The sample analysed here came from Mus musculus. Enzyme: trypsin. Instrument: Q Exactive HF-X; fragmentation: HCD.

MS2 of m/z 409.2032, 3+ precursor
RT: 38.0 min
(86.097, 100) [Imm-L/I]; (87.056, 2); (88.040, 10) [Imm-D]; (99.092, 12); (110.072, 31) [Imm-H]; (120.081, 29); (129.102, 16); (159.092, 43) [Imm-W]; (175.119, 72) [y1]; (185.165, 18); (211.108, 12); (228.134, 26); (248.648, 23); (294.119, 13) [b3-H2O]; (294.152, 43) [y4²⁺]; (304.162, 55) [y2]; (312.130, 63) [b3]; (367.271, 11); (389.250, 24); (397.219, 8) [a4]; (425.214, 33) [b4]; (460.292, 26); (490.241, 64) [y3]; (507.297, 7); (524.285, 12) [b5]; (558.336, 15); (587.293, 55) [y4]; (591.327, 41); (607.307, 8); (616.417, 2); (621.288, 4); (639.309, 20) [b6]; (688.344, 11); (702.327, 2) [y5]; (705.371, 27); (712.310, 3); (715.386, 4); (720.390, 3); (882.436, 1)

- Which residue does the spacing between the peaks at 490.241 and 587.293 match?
  A difference of 97.052 is observed; it matches proline (P), residue mass 97.053.

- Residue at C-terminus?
  Arginine, symbol R.

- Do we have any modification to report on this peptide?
  No, nothing to report.

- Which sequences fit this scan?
  SSHIVDPWER
How sure: very strong
Alternatives: none in contention

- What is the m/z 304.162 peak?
  The identity of the m/z 304.162 peak is y2: the last 2 residues (ER), charge 1+.

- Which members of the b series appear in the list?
  b3, b4, b5 and b6.

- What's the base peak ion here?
  m/z 86.097 = Imm-L/I; the immonium ion of leucine or isoleucine.